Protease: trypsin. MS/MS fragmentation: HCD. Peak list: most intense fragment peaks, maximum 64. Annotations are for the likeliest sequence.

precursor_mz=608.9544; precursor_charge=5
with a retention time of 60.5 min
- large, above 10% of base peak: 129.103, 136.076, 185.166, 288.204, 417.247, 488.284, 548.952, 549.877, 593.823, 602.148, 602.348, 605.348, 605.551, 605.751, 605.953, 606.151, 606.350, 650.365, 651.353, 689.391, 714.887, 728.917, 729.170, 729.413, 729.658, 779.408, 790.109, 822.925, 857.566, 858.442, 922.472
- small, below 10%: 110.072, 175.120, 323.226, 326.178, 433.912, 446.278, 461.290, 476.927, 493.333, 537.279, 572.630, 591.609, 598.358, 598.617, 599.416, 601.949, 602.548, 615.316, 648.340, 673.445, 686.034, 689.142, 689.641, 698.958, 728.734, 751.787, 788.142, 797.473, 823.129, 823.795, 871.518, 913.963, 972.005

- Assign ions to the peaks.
  110.072 = Imm-H; 136.076 = Imm-Y; 175.120 = y1; 288.204 = y2; 326.178 = y5^2; 417.247 = y3; 433.912 = y10^3; 446.278 = GFKL internal; 461.290 = b4; 476.927 = y11^3; 488.284 = y4; 493.333 = b9^2; 537.279 = y8^2; 548.952 = y13^3; 549.877 = b10^2; 572.630 = y14^3; 593.823 = y9^2; 599.416 = b11^2; 605.348 = parent-18^5; 605.551 = parent-17^5; 605.751 = parent-17^5 13C; 605.953 = parent-17^5 13C2; 606.151 = parent-17^5 13C3; 615.316 = y15^3; 648.340 = y16^3; 650.365 = y10^2; 651.353 = y5; 673.445 = b6; 686.034 = y17^3; 698.958 = b13^2; 714.887 = y11^2; 728.734 = y18^3; 751.787 = b20^3; 779.408 = y12^2; 790.109 = y20^3; 797.473 = b21^3; 822.925 = y13^2; 823.129 = y21^3; 857.566 = b8; 858.442 = y14^2; 871.518 = b16^2; 913.963 = y15-17^2; 922.472 = y15^2; 972.005 = y16^2

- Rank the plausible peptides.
  KGFKLVALKLVQASEELLREHYAELR
Est. probability: 99%

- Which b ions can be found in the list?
  b4, b6, b8, b9, b10, b11, b13, b16, b20 and b21.

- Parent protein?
  Nucleoside diphosphate kinase 3 (NME3, Q13232), residues 48 to 73.

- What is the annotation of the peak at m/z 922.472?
  That's y15^2 at m/z 922.472, in other words the last 15 residues (QASEELLREHYAELR), charge 2+.